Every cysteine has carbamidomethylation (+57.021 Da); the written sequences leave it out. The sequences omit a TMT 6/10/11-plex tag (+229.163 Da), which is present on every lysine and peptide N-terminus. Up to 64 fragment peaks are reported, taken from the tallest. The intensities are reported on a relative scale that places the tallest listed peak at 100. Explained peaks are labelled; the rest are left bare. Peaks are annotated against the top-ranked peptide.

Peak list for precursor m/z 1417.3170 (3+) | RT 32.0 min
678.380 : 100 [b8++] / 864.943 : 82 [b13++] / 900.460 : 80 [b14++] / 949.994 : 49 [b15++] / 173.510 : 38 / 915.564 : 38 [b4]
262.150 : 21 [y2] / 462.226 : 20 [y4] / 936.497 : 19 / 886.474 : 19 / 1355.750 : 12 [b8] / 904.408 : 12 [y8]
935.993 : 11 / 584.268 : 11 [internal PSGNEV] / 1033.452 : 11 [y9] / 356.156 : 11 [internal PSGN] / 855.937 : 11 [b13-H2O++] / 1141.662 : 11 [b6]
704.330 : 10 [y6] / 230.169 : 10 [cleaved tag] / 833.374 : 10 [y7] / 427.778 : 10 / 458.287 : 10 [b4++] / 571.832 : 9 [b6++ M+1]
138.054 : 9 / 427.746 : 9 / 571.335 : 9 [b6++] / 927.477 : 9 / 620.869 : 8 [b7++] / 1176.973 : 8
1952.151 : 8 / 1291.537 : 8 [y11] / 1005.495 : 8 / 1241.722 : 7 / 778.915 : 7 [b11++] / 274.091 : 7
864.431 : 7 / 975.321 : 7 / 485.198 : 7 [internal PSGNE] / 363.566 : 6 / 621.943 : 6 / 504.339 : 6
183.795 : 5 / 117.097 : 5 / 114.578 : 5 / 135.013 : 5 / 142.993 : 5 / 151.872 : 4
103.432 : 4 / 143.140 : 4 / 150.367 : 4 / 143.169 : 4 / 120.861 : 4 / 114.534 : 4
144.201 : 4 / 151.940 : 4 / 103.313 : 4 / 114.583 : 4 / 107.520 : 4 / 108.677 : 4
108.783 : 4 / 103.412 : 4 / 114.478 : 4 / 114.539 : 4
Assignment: AKQEPEVN(+0.98)GGSGDAVPSGNEVSENM(+15.99)EEEAENQAESR
Confidence: favoured, 75%
Could also be: AKQEPEVN(+0.98)GGSGDAVP(+15.99)SGNEVSENMEEEAENQAESR [outside chance, 10%]
The site of the modification is ambiguous.
Taxon: Homo sapiens
Measured neutral mass: 4248.929 Da

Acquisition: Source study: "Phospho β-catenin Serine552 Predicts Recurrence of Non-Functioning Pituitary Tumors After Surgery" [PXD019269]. The biological material was derived from Homo sapiens. Sample conditions: material: pituitary tumour tissue; clinical group: non-functioning pituitary tumour; extract: TiO2 phosphopeptide enrichment; tmt channels: non-invasive/non-recurrent (126), invasive (127, 129), recurrent (130); fraction: bRPLC fraction 12. Digested with trypsin. Measured on LTQ Orbitrap (HCD).